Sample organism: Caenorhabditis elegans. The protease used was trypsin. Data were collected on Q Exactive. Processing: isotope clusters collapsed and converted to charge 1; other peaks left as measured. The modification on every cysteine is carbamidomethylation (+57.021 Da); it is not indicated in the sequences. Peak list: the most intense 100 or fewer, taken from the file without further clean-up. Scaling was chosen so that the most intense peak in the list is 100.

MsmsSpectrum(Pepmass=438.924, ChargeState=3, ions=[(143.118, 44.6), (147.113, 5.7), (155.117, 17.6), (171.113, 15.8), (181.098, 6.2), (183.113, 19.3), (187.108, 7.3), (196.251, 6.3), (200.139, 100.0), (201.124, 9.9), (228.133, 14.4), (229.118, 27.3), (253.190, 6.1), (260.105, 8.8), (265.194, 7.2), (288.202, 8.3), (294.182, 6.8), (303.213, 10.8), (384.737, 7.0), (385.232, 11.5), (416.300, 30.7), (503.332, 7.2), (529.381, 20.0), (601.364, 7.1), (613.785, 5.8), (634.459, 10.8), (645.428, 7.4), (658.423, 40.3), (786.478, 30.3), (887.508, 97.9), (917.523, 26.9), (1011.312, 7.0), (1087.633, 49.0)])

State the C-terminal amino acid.
It is lysine (K).

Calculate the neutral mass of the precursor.
Computed: 1313.750 Da. Method: (m/z − 1.00728) × 3.

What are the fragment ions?
mz,ion
147.113,y1 +K
303.213,y2 +R
416.300,y3 +I
529.381,y4 +I
265.194,y4²⁺
658.423,y5 +E
786.478,y6 +Q
917.523,y7 +M
1087.633,y9 +GL
228.133,b2 +NL
384.737,y6-H2O²⁺
385.232,y6-NH3²⁺
200.139,a2
143.118,int. LG-CO
171.113,int. LG
260.105,int. MQ

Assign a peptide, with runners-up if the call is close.
- NLGLMQEIIRK - 0.99

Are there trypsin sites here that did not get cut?
1 altogether: after R10.